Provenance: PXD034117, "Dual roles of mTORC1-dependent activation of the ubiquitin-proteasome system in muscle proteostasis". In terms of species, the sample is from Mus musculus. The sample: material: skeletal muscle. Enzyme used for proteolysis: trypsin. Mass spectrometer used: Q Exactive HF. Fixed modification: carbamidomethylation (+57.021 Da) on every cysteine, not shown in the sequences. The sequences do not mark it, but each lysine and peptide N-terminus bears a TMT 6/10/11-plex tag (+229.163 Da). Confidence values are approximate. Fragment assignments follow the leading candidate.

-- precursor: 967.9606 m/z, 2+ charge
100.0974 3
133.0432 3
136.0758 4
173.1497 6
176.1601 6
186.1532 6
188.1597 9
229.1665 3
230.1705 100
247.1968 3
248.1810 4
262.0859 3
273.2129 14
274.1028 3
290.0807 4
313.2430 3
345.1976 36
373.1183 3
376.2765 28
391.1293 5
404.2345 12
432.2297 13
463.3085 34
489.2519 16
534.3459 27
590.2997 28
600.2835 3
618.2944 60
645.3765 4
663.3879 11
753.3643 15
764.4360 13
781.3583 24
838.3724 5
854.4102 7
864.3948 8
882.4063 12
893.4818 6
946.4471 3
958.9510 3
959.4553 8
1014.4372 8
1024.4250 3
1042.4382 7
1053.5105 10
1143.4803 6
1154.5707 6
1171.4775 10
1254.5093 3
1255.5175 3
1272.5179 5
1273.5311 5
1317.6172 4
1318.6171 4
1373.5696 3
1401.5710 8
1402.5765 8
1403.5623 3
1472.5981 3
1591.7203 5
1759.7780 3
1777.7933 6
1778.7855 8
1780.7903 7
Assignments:
m/z 376.28: y1
m/z 463.31: y2
m/z 534.35: y3
m/z 663.39: y4
m/z 764.44: y5
m/z 893.48: y6
m/z 1053.51: y7
m/z 1317.62: y9
m/z 345.20: b1
m/z 432.23: b2
m/z 489.25: b3
m/z 618.29: b4
m/z 781.36: b5
m/z 882.41: b6
m/z 1042.44: b7
m/z 1171.48: b8
m/z 1272.52: b9
m/z 1401.57: b10
m/z 1472.60: b11
m/z 645.38: y4-H2O
m/z 600.28: b4-H2O
m/z 864.39: b6-H2O
m/z 1024.43: b7-H2O
m/z 1254.51: b9-H2O
m/z 404.23: a2
m/z 590.30: a4
m/z 753.36: a5
m/z 854.41: a6
m/z 1014.44: a7
m/z 1143.48: a8
m/z 1373.57: a10
m/z 958.95: parent-H2O++
m/z 262.09: TC internal
m/z 274.10: SGE internal
m/z 290.08: CE internal
m/z 373.12: TCE-H2O internal
m/z 391.13: TCE internal
m/z 133.04: imm C(cam)
m/z 136.08: imm Y
m/z 230.17: tag ion
m/z 1255.52: b9-H2O isotope
m/z 1273.53: b9 isotope
m/z 1318.62: y9 isotope
m/z 1402.58: b10 isotope
First choice: DSGEYTCETEASK, 0.99
Precursor error: +4.4 ppm
Intensity explained: 84%
Protein match: Obscurin (Obscn, A2AAJ9)
Position in protein: 3324-3336
Precursor neutral mass: 1933.907 Da
Residues the ladder does not order: none